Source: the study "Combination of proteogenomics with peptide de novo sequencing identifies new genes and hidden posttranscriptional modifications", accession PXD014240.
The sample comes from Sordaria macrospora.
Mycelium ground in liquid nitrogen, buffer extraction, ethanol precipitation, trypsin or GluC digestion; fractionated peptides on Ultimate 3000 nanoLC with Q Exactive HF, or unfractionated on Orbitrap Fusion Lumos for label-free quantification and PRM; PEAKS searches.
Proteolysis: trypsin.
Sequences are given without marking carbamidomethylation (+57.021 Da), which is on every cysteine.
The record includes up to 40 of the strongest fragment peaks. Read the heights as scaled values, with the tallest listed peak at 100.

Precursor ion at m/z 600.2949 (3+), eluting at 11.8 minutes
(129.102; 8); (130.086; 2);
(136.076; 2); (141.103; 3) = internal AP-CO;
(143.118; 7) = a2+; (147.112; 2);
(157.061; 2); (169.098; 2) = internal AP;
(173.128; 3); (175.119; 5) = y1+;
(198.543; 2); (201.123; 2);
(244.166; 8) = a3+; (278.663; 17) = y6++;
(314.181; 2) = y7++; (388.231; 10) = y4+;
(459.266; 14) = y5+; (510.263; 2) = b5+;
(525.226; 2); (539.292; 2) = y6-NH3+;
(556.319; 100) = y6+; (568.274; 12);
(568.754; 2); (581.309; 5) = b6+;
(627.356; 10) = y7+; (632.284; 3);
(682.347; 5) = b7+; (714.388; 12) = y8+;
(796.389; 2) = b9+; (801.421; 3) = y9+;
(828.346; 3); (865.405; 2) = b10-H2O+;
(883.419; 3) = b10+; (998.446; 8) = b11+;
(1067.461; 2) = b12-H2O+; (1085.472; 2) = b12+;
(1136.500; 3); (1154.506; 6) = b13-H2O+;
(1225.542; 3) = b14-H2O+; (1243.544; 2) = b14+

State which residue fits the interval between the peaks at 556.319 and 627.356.
The gap equals 71.037 and corresponds to alanine (A), which has a residue mass of 71.037.

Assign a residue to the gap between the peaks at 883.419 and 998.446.
Delta = 115.027; match: asparagine (N) with deamidation (residue mass 115.027).

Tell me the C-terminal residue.
That is arginine (R).

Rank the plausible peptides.
GLTTHATGGSN[Deamidated]SSAPAGGVR [very strong]

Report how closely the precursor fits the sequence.
That is an error of +1.3 ppm, since the calculated m/z is 600.2941.

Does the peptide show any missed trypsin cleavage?
Missed sites: 0.

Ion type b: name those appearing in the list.
b5, b6, b7, b9, b10, b11, b12 and b14.